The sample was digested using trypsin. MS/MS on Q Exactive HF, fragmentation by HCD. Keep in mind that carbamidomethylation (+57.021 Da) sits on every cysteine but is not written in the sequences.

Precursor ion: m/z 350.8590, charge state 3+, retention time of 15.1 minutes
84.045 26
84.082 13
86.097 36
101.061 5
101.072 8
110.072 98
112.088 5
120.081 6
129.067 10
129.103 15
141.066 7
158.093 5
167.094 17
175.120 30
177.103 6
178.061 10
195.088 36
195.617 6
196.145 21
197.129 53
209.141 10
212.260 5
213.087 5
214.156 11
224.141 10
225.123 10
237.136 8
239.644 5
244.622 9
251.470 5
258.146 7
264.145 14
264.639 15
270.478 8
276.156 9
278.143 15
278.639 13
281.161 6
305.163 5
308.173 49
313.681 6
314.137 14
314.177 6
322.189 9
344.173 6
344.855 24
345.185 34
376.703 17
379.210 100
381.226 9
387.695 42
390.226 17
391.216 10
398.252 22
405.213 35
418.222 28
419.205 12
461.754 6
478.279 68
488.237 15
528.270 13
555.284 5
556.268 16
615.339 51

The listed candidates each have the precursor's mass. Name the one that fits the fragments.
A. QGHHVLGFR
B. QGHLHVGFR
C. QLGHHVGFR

Which one? C, QLGHHVGFR.

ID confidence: very high, 99%
Fragment annotation: {"y1 +R": 175.120, "y2 +F": 322.189, "y3 +G": 379.210, "y4 +V": 478.279, "y4++": 239.644, "y5 +H": 615.339, "y5++": 308.173, "y6++ +H": 376.703, "y6+++": 251.470, "y7++ +G": 405.213, "y7+++": 270.478, "y8++ +L": 461.754, "y1-NH3": 158.093, "y2-NH3": 305.163, "b2-H2O": 224.141, "b2-NH3": 225.123, "b3-H2O": 281.161, "b4-H2O": 418.222, "b4-NH3": 419.205, "b5-H2O": 555.284, "b5-NH3": 556.268, "b5-H2O++": 278.143, "b5-NH3++": 278.639, "a1": 101.072, "a2": 214.156, "prec-H2O+++": 344.855, "prec-NH3+++": 345.185, "GH-CO internal": 167.094, "GH internal": 195.088, "HV-CO internal": 209.141, "HV internal": 237.136, "immonium Q-NH3": 84.045, "immonium L/I": 86.097, "immonium H": 110.072, "immonium R-NH3": 112.088, "immonium F": 120.081}